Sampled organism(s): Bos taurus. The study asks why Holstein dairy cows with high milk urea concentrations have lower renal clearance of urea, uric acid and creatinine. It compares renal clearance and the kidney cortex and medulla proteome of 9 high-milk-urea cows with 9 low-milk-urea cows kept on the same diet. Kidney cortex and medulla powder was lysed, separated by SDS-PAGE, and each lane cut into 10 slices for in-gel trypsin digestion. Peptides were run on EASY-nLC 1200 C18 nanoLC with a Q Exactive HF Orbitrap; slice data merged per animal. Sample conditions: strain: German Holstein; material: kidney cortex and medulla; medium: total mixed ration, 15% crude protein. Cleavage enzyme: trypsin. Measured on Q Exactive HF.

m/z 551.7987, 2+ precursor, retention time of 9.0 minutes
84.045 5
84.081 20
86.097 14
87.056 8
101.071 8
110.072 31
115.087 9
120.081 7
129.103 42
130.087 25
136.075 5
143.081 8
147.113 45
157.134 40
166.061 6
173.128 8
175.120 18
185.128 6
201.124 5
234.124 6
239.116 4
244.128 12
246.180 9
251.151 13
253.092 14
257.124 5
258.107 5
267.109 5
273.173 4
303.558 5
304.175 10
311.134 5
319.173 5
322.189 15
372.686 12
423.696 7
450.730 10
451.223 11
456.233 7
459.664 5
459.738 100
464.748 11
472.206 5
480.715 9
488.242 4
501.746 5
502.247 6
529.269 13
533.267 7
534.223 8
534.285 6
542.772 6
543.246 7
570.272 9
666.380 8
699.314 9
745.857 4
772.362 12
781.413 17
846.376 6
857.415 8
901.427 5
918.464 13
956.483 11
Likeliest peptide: AIHDKEYVK
Conf.: almost certain
Monoisotopic mass: 1101.5819 Da
Precursor mass error: +0.9 ppm
Matched intensity: 63%
Backbone bonds with an ion: 5 of 8
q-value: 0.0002
Species: Bos taurus
Observed mass: 1101.583 Da
Ion assignments: [(84.045, "immonium E-18"), (84.081, "immonium K-17"), (86.097, "immonium L/I"), (110.072, "immonium H"), (129.103, "y1-18"), (130.087, "y1-17"), (136.075, "immonium Y"), (147.113, "y1"), (157.134, "a2"), (185.128, "b2"), (244.128, "int. DK"), (246.180, "y2"), (251.151, "int. IH"), (253.092, "int. HD"), (304.175, "b3-18"), (322.189, "b3"), (450.730, "y7-18^2"), (451.223, "y7-17^2"), (459.738, "y7^2"), (666.380, "y5"), (781.413, "y6"), (857.415, "b7"), (918.464, "y7"), (956.483, "b8")]
Probable co-eluting peptide: AANFENHSGR, charge 2, m/z 551.76; its peaks: b2 143.081, y1 175.120, b3 257.124, y3 319.173, y4 456.233, y5 570.272, y6 699.314